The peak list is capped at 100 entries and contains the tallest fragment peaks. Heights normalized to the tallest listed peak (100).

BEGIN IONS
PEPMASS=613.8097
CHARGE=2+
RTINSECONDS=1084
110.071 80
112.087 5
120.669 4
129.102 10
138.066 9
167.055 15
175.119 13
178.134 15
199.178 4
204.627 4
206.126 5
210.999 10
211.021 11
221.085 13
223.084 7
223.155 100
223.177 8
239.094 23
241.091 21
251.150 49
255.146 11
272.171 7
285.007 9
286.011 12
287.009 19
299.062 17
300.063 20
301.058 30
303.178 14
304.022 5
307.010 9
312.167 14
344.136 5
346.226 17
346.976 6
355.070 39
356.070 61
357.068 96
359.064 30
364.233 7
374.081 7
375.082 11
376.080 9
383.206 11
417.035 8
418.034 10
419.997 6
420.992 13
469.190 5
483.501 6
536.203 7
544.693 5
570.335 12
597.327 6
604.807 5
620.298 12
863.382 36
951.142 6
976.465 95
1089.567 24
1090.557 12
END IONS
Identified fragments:
ion	m/z
y1	175.119
y2	303.178
y5	620.298
y7	863.382
y8	976.465
b2	251.150
b3	364.233
b3-H2O	346.226
a2	223.155
precursor-H2O++	604.807
immonium H	110.071
immonium R-NH3	112.087
Ranked matches:
1) HIINESTEQR: 0.99
Mods: none | Monoisotopic mass: 1225.6051 Da | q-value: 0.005 | Observed mass: 1225.605 Da | Residues whose order the peaks leave open: H1-I2, N4-E5, S6-E8

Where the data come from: Proteolysis was carried out with trypsin. The mass spectrometer was Q Exactive HF-X.